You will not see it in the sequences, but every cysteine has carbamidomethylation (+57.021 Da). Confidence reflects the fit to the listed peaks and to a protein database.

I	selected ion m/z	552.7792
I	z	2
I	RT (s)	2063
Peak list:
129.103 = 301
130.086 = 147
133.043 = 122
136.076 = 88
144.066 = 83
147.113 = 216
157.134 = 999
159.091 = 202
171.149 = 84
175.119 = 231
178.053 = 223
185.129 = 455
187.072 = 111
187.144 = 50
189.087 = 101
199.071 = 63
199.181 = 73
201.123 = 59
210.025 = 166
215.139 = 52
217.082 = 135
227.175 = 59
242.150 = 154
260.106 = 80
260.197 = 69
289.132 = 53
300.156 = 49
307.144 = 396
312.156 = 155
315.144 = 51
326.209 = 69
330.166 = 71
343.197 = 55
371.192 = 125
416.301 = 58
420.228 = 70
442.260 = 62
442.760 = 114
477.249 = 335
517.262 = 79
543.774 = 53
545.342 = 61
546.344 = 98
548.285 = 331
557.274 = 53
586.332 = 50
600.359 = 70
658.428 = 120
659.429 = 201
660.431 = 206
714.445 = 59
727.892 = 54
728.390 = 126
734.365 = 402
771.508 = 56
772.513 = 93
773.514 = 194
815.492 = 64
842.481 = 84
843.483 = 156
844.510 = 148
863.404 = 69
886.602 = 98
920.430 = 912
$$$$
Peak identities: 129.103: y1-H2O+; 130.086: y1-NH3+; 133.043: C(cam) immonium; 147.113: y1+; 157.134: a2+; 159.091: W immonium; 185.129: b2+; 187.072: GE internal; 242.150: b3+; 289.132: y2-H2O+; 300.156: LGE internal; 307.144: y2+; 315.144: WAG internal; 343.197: a4+; 371.192: b4+; 420.228: y3+; 477.249: y4+; 517.262: y9++; 543.774: precursor-H2O++; 548.285: y5+; 557.274: b5+; 734.365: y6+; 863.404: y7+; 920.430: y8+
Best match: ALGEWAGLCK
Est. probability: 0.99
Other possibilities: nothing close
Modifications: only the fixed ones
Elemental formula: C49H77N13O14S
Monoisotopic mass: 1103.5434 Da
Precursor error: +0.4 ppm
Matched intensity: 58%
Backbone bonds with an ion: 9 of 9
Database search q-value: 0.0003
Protein: Small ribosomal subunit protein eS12 (rps12, Q54PX9)
Residues: 89-98
Neutral mass: 1103.544 Da

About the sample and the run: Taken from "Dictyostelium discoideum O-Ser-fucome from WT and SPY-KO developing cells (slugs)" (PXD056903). Organism of origin: Dictyostelium discoideum. Conditions of this sample: strain: AX3; genotype: wild type; treatment: immunoprecipitation with anti-O-Ser-fucose antibody; extract: anti-FOS immunoprecipitate. Enzyme: trypsin. Acquired on Q Exactive Plus with HCD.